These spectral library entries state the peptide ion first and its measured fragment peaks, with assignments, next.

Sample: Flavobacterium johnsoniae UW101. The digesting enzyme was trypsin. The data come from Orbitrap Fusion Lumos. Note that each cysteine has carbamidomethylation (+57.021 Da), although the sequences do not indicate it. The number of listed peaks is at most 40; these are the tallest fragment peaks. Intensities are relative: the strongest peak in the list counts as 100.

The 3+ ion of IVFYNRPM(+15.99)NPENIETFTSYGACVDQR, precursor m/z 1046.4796
175.118 11 y1
185.164 41 a2
200.138 12
213.159 27 b2
227.101 9 internal PE
283.144 7
303.176 100 y2
341.144 20 internal NPE
360.227 11 b3
418.203 9 y3
640.280 7
677.301 18 y5
746.353 7 b12++
748.339 19 y6
793.432 21 b6
802.889 10 b13++
805.359 69 y7
939.405 11
968.419 50 y8
1037.522 7 b8
1055.452 63 y9
1087.561 12 b9-CH4SO
1123.566 9 a9
1151.559 32 b9
1156.498 61 y10
1165.497 7
1279.546 7
1303.564 30 y11
1313.650 10 b11-CH4SO
1377.651 11 b11
1392.639 7
1404.613 29 y12
1427.694 7 b12-CH4SO
1431.639 8
1491.694 18 b12
1515.644 7 y13-H2O
1533.648 18 y13
1594.668 7
1733.820 7 b14
1757.374 7
Certainty: confident, 99%

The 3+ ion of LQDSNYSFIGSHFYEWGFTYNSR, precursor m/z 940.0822
159.090 11 immonium W
175.118 22 y1
200.138 10
208.096 15
225.098 11 internal SH
225.122 25 b2-NH3
226.081 10
242.149 42 b2
244.092 30 internal QD
257.139 12 internal HF-CO
262.149 14 y2
278.113 10 internal NY
282.119 17 internal GSH
285.133 20 internal HF
314.095 12
331.124 10 internal QDS
347.134 10
357.176 13 b3
366.175 10
429.184 14 internal GSHF
482.195 15
500.281 13
539.256 20 y4
591.199 12
595.280 16
640.301 27 y5
696.258 11
721.291 12
787.369 23 y6
804.351 13
844.391 94 y7
908.371 10
992.516 14
1030.468 100 y8
1159.509 64 y9
1322.571 95 y10
1469.637 68 y11
1606.690 16 y12
1693.729 11 y13
1750.741 40 y14
Certainty: confident, 99%

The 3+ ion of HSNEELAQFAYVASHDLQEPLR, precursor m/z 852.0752
167.229 19
173.127 18
175.118 47 y1
183.148 37
185.163 26
186.064 17
201.122 21
228.132 29
246.155 61
265.116 28
275.101 29
293.112 27
368.259 19
377.727 21
385.254 45 y3
410.336 26
451.193 23
597.222 44 b5
619.261 24
642.352 23 y5
710.307 58 b6
755.436 94 y6
781.341 46 b7
788.399 39
871.468 28
909.400 69 b8
1007.514 26 y8
1094.544 67 y9
1128.503 40
1165.590 100 y10
1168.618 26
1185.148 30
1264.656 33 y11
1427.707 35 y12
Certainty: confident, 99%

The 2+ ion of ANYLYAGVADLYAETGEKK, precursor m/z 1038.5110
169.060 11 b2-NH3
186.086 88 b2
235.106 7 internal YA
240.133 8
249.158 14 internal YL-CO
275.206 13 y2
277.153 11 internal YL
278.113 7 internal NY
300.155 7 internal ADL
304.128 23
319.160 15
339.164 9
349.149 100 b3
363.200 6
391.195 12 internal NYL
417.211 16
418.227 14
445.205 13 b4-NH3
461.268 7 y4
462.232 17 b4
467.191 7
488.248 7
518.281 9
519.269 24
536.295 6
546.276 8
547.261 11
562.317 28 y5
564.287 8
580.273 11
691.357 14 y6
762.394 19 y7
925.456 23 y8
1153.566 13 y10
1206.594 7 y11-H2O
1224.600 39 y11
1323.662 10 y12
1380.689 47 y13
1451.726 40 y14
1614.784 26 y15
Certainty: confident, 99%